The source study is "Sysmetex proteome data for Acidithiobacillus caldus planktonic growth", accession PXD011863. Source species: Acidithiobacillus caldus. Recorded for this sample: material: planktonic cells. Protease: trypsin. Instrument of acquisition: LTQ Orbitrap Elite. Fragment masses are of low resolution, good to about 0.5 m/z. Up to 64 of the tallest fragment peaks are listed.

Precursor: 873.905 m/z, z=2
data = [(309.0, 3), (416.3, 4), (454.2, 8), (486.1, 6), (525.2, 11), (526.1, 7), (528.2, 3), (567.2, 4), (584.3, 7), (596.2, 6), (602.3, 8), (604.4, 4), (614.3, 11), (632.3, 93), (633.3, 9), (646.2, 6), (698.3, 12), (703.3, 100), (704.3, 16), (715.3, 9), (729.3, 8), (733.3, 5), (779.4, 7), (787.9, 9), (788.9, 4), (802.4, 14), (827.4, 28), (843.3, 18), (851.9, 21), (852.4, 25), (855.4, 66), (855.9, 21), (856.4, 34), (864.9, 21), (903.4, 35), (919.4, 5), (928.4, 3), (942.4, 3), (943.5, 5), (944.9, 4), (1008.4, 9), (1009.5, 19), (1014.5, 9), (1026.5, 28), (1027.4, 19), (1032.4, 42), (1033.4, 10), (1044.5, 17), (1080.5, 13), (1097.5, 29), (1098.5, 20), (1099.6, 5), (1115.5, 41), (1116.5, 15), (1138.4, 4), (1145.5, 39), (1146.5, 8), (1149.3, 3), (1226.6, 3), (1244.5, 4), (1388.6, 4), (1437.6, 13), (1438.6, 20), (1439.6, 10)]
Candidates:
- DNEGSVLETVAPSDEGK: 99%
Mods: none; Monoisotopic mass: 1745.7956 Da; Explained intensity: 60%; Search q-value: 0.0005; Organism: Acidithiobacillus caldus; Order taken from the database: D1-E3, P12-K17
Ions assigned:
y6 632.3
y7 703.3
y8 802.4
y9 903.4
y10 1032.4
y11 1145.5
y12 1244.5
y14 1388.6
b4 416.3
b6 602.3
b7 715.3
b10 1044.5
b11 1115.5
y6-H2O 614.3
y10-H2O 1014.5
y12-H2O 1226.6
b5-NH3 486.1
b6-H2O 584.3
b7-NH3 698.3
b8-NH3 827.4
b9-NH3 928.4
b10-H2O 1026.5
b11-H2O 1097.5
parent-H2O++ 864.9
y6 iso1 633.3
y7 iso1 704.3
y10 iso1 1033.4
b11 iso1 1116.5
y11 iso1 1146.5